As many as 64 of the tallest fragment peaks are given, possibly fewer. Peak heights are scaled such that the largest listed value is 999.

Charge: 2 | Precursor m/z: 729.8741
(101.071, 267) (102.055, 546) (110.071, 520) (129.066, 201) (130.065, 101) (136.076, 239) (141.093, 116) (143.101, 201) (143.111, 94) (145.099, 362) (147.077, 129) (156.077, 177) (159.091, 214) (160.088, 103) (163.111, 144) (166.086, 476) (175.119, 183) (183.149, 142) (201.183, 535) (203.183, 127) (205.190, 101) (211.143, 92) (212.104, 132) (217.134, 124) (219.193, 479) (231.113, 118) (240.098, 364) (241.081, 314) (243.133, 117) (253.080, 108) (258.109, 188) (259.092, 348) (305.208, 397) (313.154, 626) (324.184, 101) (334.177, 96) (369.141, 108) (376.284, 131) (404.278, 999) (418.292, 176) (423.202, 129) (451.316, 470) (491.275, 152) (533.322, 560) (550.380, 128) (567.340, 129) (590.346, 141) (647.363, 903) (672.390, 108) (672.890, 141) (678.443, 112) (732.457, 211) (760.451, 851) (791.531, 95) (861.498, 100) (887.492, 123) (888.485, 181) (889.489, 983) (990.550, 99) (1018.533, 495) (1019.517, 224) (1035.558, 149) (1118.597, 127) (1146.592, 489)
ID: (+304.21)-VEGGLEEQFF
Match confidence: 99%
Modified residues: an iTRAQ 8-plex tag on the N-terminus
Molecular formula: C60[13C]7H99N14[15N]O21
Intensity explained: 47%
Cleavages seen: 9 of 9
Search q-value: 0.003
Organism: Penaeus vannamei
Observed mass: 1457.734 Da
Peptide ends: one end was not made by the enzyme
Order taken from the database: none
Assignments:
(101.071, 267)[immonium Q] (102.055, 546)[immonium E] (110.071, 520)[?] (129.066, 201)[?] (130.065, 101)[?] (136.076, 239)[?] (141.093, 116)[?] (143.101, 201)[?] (143.111, 94)[?] (145.099, 362)[?] (147.077, 129)[?] (156.077, 177)[?] (159.091, 214)[?] (160.088, 103)[?] (163.111, 144)[?] (166.086, 476)[y1] (175.119, 183)[?] (183.149, 142)[?] (201.183, 535)[?] (203.183, 127)[?] (205.190, 101)[?] (211.143, 92)[?] (212.104, 132)[?] (217.134, 124)[?] (219.193, 479)[?] (231.113, 118)[?] (240.098, 364)[?] (241.081, 314)[?] (243.133, 117)[?] (253.080, 108)[?] (258.109, 188)[?] (259.092, 348)[?] (305.208, 397)[?] (313.154, 626)[y2] (324.184, 101)[?] (334.177, 96)[?] (369.141, 108)[?] (376.284, 131)[a1] (404.278, 999)[b1] (418.292, 176)[?] (423.202, 129)[y3-H2O] (451.316, 470)[?] (491.275, 152)[?] (533.322, 560)[b2] (550.380, 128)[?] (567.340, 129)[?] (590.346, 141)[b3] (647.363, 903)[b4] (672.390, 108)[?] (672.890, 141)[?] (678.443, 112)[?] (732.457, 211)[a5] (760.451, 851)[b5] (791.531, 95)[?] (861.498, 100)[a6] (887.492, 123)[?] (888.485, 181)[?] (889.489, 983)[b6] (990.550, 99)[?] (1018.533, 495)[b7] (1019.517, 224)[?] (1035.558, 149)[?] (1118.597, 127)[a8] (1146.592, 489)[b8]

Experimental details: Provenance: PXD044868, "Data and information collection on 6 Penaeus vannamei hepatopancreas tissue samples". The sample derives from Penaeus vannamei. The sample: material: hepatopancreas; treatment: white spot syndrome virus infection; time: 12 h post infection. enzyme=trypsin. Instrument used: Q Exactive HF.